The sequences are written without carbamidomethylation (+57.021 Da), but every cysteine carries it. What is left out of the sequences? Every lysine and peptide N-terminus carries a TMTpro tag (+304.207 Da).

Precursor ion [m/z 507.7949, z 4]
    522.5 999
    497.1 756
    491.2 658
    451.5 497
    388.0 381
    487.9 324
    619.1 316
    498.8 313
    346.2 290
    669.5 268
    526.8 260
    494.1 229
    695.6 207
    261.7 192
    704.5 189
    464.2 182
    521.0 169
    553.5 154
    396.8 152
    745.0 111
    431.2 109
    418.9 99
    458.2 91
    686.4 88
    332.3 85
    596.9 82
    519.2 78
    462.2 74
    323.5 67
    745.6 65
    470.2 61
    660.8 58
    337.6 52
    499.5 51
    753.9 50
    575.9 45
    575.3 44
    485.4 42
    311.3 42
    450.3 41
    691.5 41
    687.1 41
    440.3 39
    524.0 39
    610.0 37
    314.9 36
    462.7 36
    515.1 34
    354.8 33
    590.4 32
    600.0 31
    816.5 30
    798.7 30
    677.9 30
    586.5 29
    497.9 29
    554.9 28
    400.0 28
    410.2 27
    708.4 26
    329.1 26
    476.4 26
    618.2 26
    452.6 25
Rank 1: GNNTTSLLSQSVAK, firm, 99%
Modifications: only the fixed ones
Elemental formula: C74[13C]14H152N20[15N]4O29
Monoisotopic mass: 2027.1508 Da
Precursor mass error: -0.2 ppm
Matched intensity: 50%
Bond coverage: 11 of 13
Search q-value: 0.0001
Organism: Mus musculus
Order not fixed by the main ion series: G1-N2, S6-L7
Labelled peaks: 451.5 y1+; 522.5 y2+; 261.7 y2++; 708.4 y4+; 418.9 y5++; 619.1 y9++; 669.5 y10++; 476.4 b2+; 590.4 b3+; 497.1 b7++; 553.5 b8++; 596.9 b9++; 704.5 b11++; 458.2 b2-H2O+; 487.9 b7-H2O++; 695.6 b11-H2O++; 745.0 b12-H2O++; 452.6 y1+ isotope

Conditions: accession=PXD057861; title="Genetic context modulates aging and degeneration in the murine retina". Origin (species): Mus musculus. Experimental condition: material: retina; mixed conditions: nine mouse strains at 4, 12 and 18 months, both sexes, plus pooled carrier channel. For digestion, trypsin was used. Precursors were fragmented using CID; instrument: Orbitrap Eclipse. Fragment tolerance: 0.5 m/z.